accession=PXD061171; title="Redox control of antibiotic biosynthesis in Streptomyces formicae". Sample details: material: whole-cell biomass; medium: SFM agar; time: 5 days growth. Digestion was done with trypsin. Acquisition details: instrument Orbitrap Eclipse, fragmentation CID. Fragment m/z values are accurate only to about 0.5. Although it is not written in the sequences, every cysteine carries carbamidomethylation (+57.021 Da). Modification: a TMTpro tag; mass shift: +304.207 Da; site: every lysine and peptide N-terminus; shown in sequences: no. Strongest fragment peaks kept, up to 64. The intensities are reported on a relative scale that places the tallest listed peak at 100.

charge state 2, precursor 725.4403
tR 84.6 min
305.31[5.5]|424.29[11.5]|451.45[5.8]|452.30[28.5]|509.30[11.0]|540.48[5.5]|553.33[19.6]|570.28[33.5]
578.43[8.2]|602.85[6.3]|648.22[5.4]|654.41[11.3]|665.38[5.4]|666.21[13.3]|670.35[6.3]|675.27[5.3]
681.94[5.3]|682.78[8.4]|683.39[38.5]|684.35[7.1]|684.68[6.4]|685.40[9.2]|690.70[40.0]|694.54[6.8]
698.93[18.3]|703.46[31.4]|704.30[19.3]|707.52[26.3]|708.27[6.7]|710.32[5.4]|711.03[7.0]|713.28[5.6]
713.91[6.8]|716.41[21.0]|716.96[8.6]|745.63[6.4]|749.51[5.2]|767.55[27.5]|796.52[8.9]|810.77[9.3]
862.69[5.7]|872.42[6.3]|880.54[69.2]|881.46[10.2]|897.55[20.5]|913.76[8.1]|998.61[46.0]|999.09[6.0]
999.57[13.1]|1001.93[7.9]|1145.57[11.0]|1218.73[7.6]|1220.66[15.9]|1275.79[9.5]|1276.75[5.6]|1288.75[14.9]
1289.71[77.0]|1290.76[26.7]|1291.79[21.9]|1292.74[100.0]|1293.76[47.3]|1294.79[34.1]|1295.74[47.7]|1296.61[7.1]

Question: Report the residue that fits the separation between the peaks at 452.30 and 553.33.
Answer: Measured gap 101.03 versus residue mass 101.05: a match to threonine (T).

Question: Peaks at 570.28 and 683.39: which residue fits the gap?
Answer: Measured gap 113.11 versus residue mass 113.08: a match to leucine or isoleucine (L/I).

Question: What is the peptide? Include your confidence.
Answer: FTTLLPQVAR
Estimated confidence: 99%

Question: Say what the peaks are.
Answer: 424.29 a1, 452.30 b1, 553.33 b2, 570.28 y5, 654.41 b3, 665.38 y6-18, 683.39 y6, 684.35 y6 M+1, 716.41 parent-18^2, 749.51 b4-18, 767.55 b4, 796.52 y7, 880.54 b5, 881.46 b5 M+1, 897.55 y8, 998.61 y9, 1275.79 b9, 1276.75 b9 M+1

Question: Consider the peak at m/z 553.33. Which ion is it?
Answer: Assignment for m/z 553.33: b2, i.e. the first 2 residues (FT), charge 1+.